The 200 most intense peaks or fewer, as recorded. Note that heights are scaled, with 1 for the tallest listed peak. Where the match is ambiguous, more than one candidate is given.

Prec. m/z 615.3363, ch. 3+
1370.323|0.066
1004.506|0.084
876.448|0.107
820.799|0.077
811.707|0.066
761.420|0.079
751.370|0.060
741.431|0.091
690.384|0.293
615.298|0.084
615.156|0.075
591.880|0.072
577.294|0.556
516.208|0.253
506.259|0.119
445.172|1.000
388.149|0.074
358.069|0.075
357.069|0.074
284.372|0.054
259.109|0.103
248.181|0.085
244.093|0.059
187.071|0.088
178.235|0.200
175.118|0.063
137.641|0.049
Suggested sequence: ALLQMLAVGADALATTER 0.90
PTMs: none | Molecular formula: C79H138N22O26S | Intensity explained: 36% | Cleavages seen: 8 of 17 | Protein's organism: Trichoplusia ni
Interpreted peaks: 175.118 = y1, 244.093 = int. GAD, 506.259 = y4, 577.294 = y5, 690.384 = y6, 741.431 = b7, 761.420 = y7, 876.448 = y8, 1004.506 = y10

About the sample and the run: Species in the dataset: Spodoptera frugiperda and Trichoplusia ni. Sample conditions: strain: High Five; material: cells; extract: tryptic peptides, high pH reversed-phase prefractionated; method: MaxQuant Andromeda peak list, HCD FTMS. The digestion used trypsin. These are deconvoluted peaks, so an ion of higher charge, the precursor included, can appear at its 1+ m/z.